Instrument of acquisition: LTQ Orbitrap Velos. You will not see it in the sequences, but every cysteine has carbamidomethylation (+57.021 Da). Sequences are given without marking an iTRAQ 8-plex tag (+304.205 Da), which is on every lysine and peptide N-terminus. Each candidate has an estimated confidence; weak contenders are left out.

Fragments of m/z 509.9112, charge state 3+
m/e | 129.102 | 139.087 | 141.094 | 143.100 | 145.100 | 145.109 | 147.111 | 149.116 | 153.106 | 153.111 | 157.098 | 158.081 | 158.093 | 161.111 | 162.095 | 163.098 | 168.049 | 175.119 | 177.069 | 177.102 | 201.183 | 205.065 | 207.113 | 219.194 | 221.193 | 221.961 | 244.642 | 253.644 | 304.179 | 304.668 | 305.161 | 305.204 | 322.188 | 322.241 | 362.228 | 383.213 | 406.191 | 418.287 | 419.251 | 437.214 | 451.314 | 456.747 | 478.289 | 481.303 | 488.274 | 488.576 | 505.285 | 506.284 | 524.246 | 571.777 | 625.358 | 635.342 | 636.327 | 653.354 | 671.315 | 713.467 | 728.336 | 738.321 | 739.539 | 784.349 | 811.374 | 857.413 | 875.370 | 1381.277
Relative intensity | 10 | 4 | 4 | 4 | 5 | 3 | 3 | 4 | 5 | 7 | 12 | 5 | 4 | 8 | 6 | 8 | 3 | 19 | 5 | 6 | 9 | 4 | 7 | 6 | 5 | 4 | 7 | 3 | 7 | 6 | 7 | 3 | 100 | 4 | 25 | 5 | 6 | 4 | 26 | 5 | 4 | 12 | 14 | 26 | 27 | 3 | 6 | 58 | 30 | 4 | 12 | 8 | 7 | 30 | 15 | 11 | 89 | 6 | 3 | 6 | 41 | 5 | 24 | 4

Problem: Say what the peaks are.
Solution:
* 322.188 = y2
* 728.336 = y6
* 506.284 = b2
* 811.374 = y7-CH4SO
* 653.354 = b3
* 524.246 = y4
* 488.274 = b2-H2O
* 419.251 = b1
* 875.370 = y7
* 175.119 = y1
* 671.315 = y5
* 478.289 = a2
* 625.358 = a3
* 635.342 = b3-H2O
* 636.327 = b3-NH3
* 305.161 = y2-NH3
* 304.179 = y2-H2O
* 437.214 = y3
* 857.413 = b5
* 177.069 = int(M(ox)G-CO)
* 158.093 = y1-NH3
* 205.065 = int(M(ox)G)
* 488.576 = parent-CH4SO+++

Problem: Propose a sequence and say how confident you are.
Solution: NSFM(ox)GFSDFR, very high, 99%